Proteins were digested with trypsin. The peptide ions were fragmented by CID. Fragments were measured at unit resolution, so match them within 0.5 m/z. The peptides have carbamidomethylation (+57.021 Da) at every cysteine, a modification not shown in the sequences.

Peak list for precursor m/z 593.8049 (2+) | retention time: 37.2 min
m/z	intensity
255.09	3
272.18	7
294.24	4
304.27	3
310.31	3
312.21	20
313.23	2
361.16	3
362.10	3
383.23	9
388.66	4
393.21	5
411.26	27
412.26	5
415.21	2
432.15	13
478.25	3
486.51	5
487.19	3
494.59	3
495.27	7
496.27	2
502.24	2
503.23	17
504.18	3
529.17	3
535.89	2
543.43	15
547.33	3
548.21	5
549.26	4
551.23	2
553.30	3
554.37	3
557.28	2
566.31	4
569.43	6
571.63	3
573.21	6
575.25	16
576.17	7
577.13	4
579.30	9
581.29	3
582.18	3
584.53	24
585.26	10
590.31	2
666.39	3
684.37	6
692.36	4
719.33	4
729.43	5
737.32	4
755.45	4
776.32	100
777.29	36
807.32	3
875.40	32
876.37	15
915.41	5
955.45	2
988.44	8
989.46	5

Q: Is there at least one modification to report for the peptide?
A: No, none.

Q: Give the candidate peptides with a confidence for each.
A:
  TPIVWSACPR | confident

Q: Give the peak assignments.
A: 255.09 = y2-NH3 | 272.18 = y2 | 294.24 = b3-H2O | 312.21 = b3 | 383.23 = a4 | 393.21 = b4-H2O | 411.26 = b4 | 412.26 = b4 M+1 | 415.21 = y3-NH3 | 432.15 = y3 | 503.23 = y4 | 504.18 = y4 M+1 | 543.43 = y9(2+) | 573.21 = y5-NH3 | 579.30 = b5-H2O | 590.31 = y5 | 666.39 = b6-H2O | 684.37 = b6 | 737.32 = b7-H2O | 755.45 = b7 | 776.32 = y6 | 777.29 = y6 M+1 | 875.40 = y7 | 876.37 = y7 M+1 | 915.41 = b8 | 988.44 = y8 | 989.46 = y8 M+1

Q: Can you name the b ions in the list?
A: b3, b4, b6, b7 and b8.

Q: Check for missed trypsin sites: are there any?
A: Zero.

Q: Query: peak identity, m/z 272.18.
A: m/z 272.18 represents y2, namely the last 2 residues (PR), charge 1+.